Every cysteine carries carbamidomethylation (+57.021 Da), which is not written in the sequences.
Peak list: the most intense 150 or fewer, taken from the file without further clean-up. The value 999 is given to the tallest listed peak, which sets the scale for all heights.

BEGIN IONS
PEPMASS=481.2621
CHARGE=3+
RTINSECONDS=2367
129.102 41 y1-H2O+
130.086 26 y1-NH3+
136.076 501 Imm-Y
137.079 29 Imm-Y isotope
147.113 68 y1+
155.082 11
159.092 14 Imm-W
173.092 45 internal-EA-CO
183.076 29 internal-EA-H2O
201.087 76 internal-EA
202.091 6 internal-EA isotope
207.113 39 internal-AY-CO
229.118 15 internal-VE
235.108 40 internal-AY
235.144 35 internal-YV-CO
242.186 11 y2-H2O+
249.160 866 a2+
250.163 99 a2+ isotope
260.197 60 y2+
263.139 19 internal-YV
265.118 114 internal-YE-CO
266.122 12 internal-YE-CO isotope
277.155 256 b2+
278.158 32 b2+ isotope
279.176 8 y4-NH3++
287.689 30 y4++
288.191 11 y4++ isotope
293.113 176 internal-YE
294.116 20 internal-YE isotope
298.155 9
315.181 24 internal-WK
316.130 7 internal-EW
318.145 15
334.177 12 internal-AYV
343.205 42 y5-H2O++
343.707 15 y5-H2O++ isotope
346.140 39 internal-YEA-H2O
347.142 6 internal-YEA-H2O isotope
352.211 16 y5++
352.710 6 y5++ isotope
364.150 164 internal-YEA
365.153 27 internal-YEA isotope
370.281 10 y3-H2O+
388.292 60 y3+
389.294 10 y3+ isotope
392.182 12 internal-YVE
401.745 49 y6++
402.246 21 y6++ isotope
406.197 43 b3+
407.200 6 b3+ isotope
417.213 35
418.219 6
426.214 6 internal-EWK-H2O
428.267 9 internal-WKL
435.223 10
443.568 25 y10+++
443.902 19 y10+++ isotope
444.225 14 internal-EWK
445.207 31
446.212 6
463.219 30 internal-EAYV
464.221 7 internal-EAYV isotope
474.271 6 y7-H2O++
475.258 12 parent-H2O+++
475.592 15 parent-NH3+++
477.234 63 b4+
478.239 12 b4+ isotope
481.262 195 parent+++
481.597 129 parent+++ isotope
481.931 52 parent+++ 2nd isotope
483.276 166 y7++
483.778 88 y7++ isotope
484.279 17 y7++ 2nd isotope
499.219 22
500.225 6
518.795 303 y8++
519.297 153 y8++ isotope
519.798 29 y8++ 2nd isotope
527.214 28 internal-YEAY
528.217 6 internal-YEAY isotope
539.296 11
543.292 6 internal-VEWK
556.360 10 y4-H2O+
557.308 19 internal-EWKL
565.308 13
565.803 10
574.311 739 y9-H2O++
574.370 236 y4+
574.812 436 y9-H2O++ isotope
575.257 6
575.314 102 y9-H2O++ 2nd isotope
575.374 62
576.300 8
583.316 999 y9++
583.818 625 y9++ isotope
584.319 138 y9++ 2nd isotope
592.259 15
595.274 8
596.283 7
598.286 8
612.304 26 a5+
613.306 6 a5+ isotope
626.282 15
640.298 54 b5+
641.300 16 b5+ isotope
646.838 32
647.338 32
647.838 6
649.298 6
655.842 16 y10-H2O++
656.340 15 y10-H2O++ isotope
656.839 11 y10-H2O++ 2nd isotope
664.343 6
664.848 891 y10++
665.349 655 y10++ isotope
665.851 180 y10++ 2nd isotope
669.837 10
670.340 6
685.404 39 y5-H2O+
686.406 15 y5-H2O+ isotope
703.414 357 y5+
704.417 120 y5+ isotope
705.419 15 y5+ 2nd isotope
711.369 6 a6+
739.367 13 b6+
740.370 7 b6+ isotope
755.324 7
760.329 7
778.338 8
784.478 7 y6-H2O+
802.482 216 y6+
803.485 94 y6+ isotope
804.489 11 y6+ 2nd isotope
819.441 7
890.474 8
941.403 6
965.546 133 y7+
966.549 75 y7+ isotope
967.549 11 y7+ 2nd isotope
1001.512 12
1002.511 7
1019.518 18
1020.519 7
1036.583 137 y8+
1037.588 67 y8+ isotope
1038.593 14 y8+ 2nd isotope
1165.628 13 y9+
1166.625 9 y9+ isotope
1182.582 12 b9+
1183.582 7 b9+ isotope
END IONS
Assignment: LYEAYVEWKLK
Confidence: 99%
Close rivals: -
Molecular formula: C71H104N14O18; Error: -0.6 ppm; Bonds covered: 10 of 10; Residues the ladder does not order: none

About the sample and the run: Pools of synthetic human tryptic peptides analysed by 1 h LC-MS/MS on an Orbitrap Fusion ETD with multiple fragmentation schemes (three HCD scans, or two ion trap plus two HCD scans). Spectra were acquired by HCD fragmentation. Source: synthetic peptides.